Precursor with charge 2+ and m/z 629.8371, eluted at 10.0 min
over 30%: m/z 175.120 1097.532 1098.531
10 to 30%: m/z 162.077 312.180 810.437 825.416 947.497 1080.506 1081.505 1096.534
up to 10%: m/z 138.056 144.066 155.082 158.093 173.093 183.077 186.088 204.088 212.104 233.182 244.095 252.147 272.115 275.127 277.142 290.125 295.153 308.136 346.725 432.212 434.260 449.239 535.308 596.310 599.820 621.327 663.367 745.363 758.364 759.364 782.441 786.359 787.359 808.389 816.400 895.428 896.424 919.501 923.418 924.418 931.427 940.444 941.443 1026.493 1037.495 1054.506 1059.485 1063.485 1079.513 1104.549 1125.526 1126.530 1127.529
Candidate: [TMTpro]-ETQFHHR, 99%
PTMs: a TMTpro tag on the N-terminus
Mass error: +4.6 ppm
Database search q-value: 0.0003
Protein match: IQ motif and SEC7 domain-containing protein 2 (Iqsec2, Q5DU25)
Location: 94-100
Species: Mus musculus
Peak identities: y1-17 158.09, y1 175.12, y2-17 295.15, y2 312.18, y3-17 432.21, b1 434.26, y3 449.24, b2 535.31, y4 596.31, precursor-17^2 621.33, b3 663.37, a4 782.44, y6-17 808.39, b4 810.44, y6 825.42, a5 919.50, b5 947.50

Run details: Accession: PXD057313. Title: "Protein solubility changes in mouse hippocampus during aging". The origin of the sample is Mus musculus. Recorded for this sample: run type: fraction series; material: hippocampus; fraction: 27. Protein cleavage by trypsin. Spectra were recorded on Orbitrap Exploris 480 using HCD fragmentation.